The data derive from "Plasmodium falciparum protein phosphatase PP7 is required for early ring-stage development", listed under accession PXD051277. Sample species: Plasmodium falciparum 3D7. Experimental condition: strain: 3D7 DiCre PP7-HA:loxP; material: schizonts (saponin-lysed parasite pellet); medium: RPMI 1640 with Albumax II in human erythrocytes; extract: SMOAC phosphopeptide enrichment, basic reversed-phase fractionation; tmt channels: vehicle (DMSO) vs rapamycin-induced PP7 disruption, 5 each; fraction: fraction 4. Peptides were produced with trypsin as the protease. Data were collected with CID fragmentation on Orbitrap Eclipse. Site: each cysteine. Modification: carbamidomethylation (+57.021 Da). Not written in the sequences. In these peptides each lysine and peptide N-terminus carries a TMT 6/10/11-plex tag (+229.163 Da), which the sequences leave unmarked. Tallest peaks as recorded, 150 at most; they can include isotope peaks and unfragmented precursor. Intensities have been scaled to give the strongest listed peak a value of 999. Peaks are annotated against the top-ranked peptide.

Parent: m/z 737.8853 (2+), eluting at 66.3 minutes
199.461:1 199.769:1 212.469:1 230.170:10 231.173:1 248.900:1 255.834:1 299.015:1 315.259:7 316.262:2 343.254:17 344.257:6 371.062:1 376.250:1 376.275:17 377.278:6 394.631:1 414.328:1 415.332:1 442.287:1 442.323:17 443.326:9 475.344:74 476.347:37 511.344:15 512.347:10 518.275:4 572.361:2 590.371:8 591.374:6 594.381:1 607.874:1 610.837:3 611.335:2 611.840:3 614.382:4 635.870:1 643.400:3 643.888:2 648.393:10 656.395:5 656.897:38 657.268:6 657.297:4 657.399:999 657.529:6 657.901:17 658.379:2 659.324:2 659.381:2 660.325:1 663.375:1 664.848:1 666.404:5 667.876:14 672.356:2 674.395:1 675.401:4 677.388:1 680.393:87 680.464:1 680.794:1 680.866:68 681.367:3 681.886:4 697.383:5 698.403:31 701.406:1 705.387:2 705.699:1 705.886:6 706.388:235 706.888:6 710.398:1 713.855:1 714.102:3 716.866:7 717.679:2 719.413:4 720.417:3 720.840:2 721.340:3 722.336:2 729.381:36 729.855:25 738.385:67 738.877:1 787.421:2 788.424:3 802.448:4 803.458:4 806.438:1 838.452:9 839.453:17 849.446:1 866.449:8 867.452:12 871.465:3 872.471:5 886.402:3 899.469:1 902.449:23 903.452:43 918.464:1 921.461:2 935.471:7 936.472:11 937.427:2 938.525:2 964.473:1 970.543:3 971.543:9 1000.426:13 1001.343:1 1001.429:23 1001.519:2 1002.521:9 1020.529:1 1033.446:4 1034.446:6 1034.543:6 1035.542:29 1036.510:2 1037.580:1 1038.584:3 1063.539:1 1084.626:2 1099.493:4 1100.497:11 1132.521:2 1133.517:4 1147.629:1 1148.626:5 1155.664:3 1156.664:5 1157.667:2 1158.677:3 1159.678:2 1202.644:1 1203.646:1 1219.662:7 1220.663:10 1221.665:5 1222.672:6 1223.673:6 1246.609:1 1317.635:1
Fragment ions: 230.170 whole tag, 231.173 whole tag M+1, 315.259 a1+, 316.262 a1+ M+1, 343.254 b1+, 344.257 b1+ M+1, 376.275 y1+, 377.278 y1+ M+1, 414.328 a2+, 442.323 b2+, 443.326 b2+ M+1, 475.344 y2+, 476.347 y2+ M+1, 511.344 b3-H3PO4+, 512.347 b3-H3PO4+ M+1, 572.361 y3-H2O+, 590.371 y3+, 591.374 y3+ M+1, 658.379 b4-H3PO4+, 659.381 b4-H3PO4+ M+1, 701.406 y4-H2O+, 705.886 precursor-CH4SO++, 719.413 y4+, 720.417 y4+ M+1, 787.421 b5-H3PO4+, 802.448 y5-CH4SO+, 803.458 y5-CH4SO+ M+1, 866.449 y5+, 902.449 b6-H3PO4+, 935.471 y6-H3PO4+, 1000.426 b6+, 1001.519 b7-H3PO4+, 1033.446 y6+, 1034.543 y7-H3PO4+, 1099.493 b7+, 1132.521 y7+
Potential peptides:
  IVS[+79.9663]M[+15.9949]EDVK: 0.90
PTMs: phosphorylation on S3 and oxidation on M4
Calculated monoisotopic mass: 1473.7556 Da
Intensity explained: 14%
Precursor neutral mass: 1473.756 Da